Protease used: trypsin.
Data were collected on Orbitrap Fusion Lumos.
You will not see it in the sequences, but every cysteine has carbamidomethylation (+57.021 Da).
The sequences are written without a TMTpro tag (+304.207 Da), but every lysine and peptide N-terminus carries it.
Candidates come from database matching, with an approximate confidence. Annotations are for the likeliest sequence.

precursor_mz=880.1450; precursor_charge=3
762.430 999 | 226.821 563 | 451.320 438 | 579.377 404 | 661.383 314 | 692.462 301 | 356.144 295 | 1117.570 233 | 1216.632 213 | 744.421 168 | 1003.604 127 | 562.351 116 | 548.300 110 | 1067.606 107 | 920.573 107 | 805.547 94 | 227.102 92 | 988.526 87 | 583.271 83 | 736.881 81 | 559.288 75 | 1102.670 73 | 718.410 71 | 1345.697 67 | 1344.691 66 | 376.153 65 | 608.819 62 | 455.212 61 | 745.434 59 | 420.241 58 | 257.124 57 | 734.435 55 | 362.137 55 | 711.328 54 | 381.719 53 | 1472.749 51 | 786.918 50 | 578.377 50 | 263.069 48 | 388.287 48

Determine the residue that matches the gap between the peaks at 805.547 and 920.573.
Subtraction gives 115.026, which matches the residue mass of aspartate (D) (115.027).

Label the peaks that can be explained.
451.32: y1 +K, 579.38: y2 +Q, 692.46: y3 +L, 805.55: y4 +L, 920.57: y5 +D, 1067.61: y6 +M[Oxidation], 420.24: b1 +D, 548.30: b3 +GA, 661.38: b4 +L, 762.43: b5 +T, 988.53: b7 +PE, 1117.57: b8 +E, 1216.63: b9 +V, 1344.69: b10 +Q, 1472.75: b11 +Q, 562.35: y2-NH3, 1003.60: y6-CH4SO, 744.42: b5-H2O, 734.44: a5, 227.10: PE internal, 257.12: QQ internal, 263.07: M[Oxidation]D internal, 356.14: PEE internal, 362.14: VM[Oxidation]D internal, 376.15: M[Oxidation]DL internal, 455.21: PEEV internal, 583.27: PEEVQ internal, 711.33: PEEVQQ internal, 1345.70: b10 13C

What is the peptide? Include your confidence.
DGALTPEEVQQVM[Oxidation]DLLQK
Confidence: 99%

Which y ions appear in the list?
y1, y2, y3, y4, y5 and y6.

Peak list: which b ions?
b1, b3, b4, b5, b7, b8, b9, b10 and b11.